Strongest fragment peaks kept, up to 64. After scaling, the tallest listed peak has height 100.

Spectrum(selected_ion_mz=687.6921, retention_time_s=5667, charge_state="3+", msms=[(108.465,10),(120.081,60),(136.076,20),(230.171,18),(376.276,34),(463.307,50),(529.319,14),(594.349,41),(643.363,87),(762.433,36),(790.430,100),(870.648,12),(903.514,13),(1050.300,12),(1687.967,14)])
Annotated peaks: 376.276 (y1 +K(tmt)), 463.307 (y2 +S), 594.349 (y3 +M), 529.319 (b3 +(tmt)-GIE), 643.363 (b4 +N), 790.430 (b5 +F), 903.514 (b6 +I), 762.433 (a5), 120.081 (imm(F)), 136.076 (imm(Y)), 230.171 (intact tag)
Ranked matches: {"(tmt)-GIENFINEASYMSK(tmt)": 0.99}
Modifications: a TMT 6/10/11-plex tag on the N-terminus and a TMT 6/10/11-plex tag on K14
Elemental formula: C86[13C]8H147N19[15N]2O28S
Protein match: glutamate dehydrogenase [NAD(P)(+)] (glud1b, Q6P3L9)
Position in protein: 263-276
Organism: Danio rerio
Measured neutral mass: 2060.054 Da
Residues whose order the peaks leave open: G1-E3, N7-Y11

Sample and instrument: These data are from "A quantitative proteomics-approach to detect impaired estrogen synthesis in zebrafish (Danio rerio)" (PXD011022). The sample material stems from Danio rerio. Zebrafish were exposed for 21 days to the aromatase inhibitor fadrozole at 0, 0.1, 1 and 10 µg/L in a fish short-term reproduction assay to link aromatase inhibition with reproductive effects. Liver and gonad proteomes of each sex were quantified by TMT-6plex, with the dose groups and replicates pooled into one multiplexed run per tissue. Sample conditions: material: liver; time: 21 days exposure. Peptides were produced with trypsin as the protease. Instrument | Q Exactive.